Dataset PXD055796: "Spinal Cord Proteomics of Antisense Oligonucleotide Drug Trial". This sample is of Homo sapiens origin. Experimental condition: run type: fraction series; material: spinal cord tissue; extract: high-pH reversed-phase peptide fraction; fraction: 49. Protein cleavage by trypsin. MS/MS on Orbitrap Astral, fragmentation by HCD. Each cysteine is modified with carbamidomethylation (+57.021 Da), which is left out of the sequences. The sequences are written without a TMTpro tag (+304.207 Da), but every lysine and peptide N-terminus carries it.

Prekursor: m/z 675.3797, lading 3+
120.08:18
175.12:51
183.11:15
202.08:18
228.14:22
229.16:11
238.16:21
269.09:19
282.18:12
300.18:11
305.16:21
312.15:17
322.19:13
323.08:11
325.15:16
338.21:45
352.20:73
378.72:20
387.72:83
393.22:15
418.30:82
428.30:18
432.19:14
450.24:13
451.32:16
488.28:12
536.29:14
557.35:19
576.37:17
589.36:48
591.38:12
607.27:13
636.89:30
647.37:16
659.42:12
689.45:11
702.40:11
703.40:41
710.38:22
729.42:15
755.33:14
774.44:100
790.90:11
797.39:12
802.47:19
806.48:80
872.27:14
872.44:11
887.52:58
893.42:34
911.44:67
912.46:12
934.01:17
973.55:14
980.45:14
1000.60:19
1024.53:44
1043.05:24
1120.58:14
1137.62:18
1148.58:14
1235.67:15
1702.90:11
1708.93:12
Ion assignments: y1 +R 175.12, y2 +F 322.19, y3 +A 393.22, y6 +VMS 710.38, y7 +S 797.39, y8 +N 911.44, y9 +L 1024.53, y10 +L 1137.62, b1 +L 418.30, b3 +GN 589.36, b4 +N 703.40, b5 +A 774.44, b6 +L 887.52, b7 +L 1000.60, y2-NH3 305.16, y8-H2O 893.42, y10-NH3 1120.58, int(NS) 202.08, int(LN) 228.14, int(NSVM) 432.19, F immonium 120.08
Putative IDs:
  LGNNALLLNSVMSAFR 99%
Formula: C83[13C]7H151N23[15N]2O25S
Mass error: -1.8 ppm
Intensity explained: 46%
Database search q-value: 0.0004
Source protein: VPS35 endosomal protein-sorting factor-like (VPS35L, Q7Z3J2)
Protein's organism: Homo sapiens